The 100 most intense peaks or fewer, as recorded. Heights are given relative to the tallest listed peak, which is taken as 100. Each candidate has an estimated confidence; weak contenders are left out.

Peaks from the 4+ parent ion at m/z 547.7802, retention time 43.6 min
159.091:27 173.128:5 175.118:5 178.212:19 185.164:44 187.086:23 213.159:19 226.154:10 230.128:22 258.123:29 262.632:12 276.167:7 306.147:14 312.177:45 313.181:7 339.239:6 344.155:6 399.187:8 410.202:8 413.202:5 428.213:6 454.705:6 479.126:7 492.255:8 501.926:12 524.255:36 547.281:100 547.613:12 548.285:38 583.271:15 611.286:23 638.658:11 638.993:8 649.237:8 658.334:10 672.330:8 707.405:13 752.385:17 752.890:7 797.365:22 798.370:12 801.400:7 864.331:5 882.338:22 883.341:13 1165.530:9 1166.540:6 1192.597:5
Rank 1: AWQALDPKLPAAEWSPDHR
Match confidence: probable, 90%
Modifications: none | Monoisotopic mass: 2187.0861 Da | Cleavages seen: 8 of 18 | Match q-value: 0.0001 | Protein's organism: Mycolicibacterium smegmatis
What each peak is: 175.118 (y1), 312.177 (y2), 524.255 (y4), 262.632 (y4++), 611.286 (y5), 306.147 (y5++), 797.365 (y6), 399.187 (y6++), 1165.530 (y10), 583.271 (y10++), 752.385 (y13++), 501.926 (y13+++), 258.123 (b2), 454.705 (y7-H2O++), 230.128 (a2), 226.154 (PK internal), 339.239 (PKL internal), 428.213 (QALD internal), 159.091 (immonium W), 313.181 (y2 M+1), 752.890 (y13++ M+1), 798.370 (y6 M+1), 1166.540 (y10 M+1)

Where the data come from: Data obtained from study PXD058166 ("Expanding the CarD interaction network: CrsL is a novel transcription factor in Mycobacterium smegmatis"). Sample: Mycolicibacterium smegmatis. The sample: material: cells; genotype: ApeB-FLAG; treatment: anhydrotetracycline induction; dose: 10 ng/mL anhydrotetracycline; time: stationary phase (24 h); medium: Middlebrook 7H9 with 0.2% glycerol and 0.05% Tween 80; extract: anti-FLAG immunoprecipitation eluate. Digestion: trypsin. Acquired on Orbitrap Fusion Lumos with HCD.